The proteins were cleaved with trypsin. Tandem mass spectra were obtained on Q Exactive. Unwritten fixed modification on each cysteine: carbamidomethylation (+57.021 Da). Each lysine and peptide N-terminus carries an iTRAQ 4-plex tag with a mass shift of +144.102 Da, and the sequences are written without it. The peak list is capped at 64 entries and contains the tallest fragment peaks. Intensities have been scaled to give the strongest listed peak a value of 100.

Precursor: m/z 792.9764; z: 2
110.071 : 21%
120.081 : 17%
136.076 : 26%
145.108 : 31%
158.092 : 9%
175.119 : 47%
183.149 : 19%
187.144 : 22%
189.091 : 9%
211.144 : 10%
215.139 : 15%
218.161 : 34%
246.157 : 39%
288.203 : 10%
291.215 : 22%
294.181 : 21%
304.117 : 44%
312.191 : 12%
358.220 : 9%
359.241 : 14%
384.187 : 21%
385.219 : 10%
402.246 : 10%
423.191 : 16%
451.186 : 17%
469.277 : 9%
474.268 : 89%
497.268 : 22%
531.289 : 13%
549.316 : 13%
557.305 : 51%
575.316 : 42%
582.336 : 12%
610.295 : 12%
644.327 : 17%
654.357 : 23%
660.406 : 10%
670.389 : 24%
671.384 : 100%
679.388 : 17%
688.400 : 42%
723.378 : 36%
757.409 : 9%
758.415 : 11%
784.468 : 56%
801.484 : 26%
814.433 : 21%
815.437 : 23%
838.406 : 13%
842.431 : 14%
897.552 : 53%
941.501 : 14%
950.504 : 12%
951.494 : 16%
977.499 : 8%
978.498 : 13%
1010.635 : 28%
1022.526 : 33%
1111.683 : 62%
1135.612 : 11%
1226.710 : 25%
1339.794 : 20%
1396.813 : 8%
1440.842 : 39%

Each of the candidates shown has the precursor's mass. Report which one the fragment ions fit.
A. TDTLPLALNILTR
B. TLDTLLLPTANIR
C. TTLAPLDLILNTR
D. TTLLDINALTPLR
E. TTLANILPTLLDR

B, i.e. TLDTLLLPTANIR.

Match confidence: very high
Matched peaks: y1 175.119, y2 288.203, y3 402.246, y6 671.384, y7 784.468, y8 897.552, y9 1010.635, y10 1111.683, y11 1226.710, y12 1339.794, b1 246.157, b2 359.241, b3 474.268, b4 575.316, b5 688.400, b6 801.484, y1-NH3 158.092, y3-NH3 385.219, y6-NH3 654.357, b4-H2O 557.305, a1 218.161, a5 660.406, internal LP-CO 183.149, internal TL-CO 187.144, internal LP 211.144, internal TL 215.139, internal LPT-H2O 294.181, internal LPT 312.191, internal PTAN 384.187, internal PTANI 497.268, intact tag 145.108